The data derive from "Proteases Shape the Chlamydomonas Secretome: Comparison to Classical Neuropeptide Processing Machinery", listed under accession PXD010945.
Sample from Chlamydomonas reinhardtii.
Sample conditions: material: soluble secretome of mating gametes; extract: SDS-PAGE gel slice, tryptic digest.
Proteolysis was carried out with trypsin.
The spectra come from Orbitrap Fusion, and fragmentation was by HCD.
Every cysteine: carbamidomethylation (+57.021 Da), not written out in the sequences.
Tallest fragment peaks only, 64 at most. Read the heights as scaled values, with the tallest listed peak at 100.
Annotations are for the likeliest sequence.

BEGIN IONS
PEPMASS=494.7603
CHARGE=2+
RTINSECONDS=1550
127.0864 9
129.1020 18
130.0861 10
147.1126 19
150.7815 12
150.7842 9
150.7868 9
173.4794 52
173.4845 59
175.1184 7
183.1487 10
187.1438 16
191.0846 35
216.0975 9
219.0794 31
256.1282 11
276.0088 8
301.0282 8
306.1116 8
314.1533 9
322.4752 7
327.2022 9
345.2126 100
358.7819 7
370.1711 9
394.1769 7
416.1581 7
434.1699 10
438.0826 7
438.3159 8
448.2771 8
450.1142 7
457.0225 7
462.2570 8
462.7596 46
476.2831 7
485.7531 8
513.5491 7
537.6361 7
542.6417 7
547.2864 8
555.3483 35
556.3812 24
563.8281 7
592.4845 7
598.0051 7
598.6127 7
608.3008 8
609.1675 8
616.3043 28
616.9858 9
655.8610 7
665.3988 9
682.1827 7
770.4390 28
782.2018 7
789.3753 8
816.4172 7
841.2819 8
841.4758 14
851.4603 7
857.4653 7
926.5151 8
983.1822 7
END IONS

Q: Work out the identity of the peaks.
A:
ion	m/z
y1	147.1126
y3	345.2126
y5	555.3483
y7	770.4390
y8	841.4758
b2	219.0794
b3	306.1116
b4	434.1699
y1-H2O	129.1020
y1-NH3	130.0861
y3-H2O	327.2022
y6-H2O	665.3988
b4-CH4SO	370.1711
b4-H2O	416.1581
a2	191.0846
prec-CH4SO++	462.7596
prec-H2O++	485.7531

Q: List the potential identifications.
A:
- M[+15.9949]ASQPIPTK (very strong, 99%)